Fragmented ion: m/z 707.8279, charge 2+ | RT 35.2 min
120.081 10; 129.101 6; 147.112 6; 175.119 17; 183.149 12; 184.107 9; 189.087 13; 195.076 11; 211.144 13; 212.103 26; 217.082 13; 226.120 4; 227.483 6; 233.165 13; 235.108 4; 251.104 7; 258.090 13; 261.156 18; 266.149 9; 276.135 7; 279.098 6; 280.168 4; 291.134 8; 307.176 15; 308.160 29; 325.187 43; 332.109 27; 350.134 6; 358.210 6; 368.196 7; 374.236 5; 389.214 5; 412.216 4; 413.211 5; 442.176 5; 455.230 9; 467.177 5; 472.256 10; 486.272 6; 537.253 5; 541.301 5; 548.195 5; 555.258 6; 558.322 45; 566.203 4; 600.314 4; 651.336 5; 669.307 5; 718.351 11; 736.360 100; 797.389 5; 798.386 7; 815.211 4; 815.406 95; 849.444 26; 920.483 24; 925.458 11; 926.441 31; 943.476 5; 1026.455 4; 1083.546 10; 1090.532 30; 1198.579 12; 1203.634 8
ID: SEDYALPSYVDR (99%)
Mods: none
Explained intensity: 31%
Protein: Cytochrome c oxidase subunit 4 isoform 1, mitochondrial (COX4I1, P00423)
Residues: 30-41
Observed mass: 1413.641 Da
Interpreted peaks: y1 = 175.119, y3 = 389.214, y6 = 736.360, y7 = 849.444, y8 = 920.483, y9 = 1083.546, y10 = 1198.579, b2 = 217.082, b3 = 332.109, b5 = 566.203, y6-18 = 718.351, b5-18 = 548.195, a2 = 189.087, internal DYA = 350.134
Probable second peptide in the scan: NPLFQPC[+57.0215]PSLNK [z=2] - y1 = 147.112, b2 = 212.103, y2 = 261.156, b3 = 325.187, y3 = 374.236, b4 = 472.256, y5 = 558.322, b5 = 600.314, y7 = 815.406, y9 = 1090.532

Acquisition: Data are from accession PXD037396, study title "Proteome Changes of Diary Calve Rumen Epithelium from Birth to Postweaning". Sample organism: Bos taurus. Conditions of this sample: strain: Holstein; material: rumen epithelium. For digestion, trypsin was used. Which instrument and fragmentation? Q Exactive HF and HCD.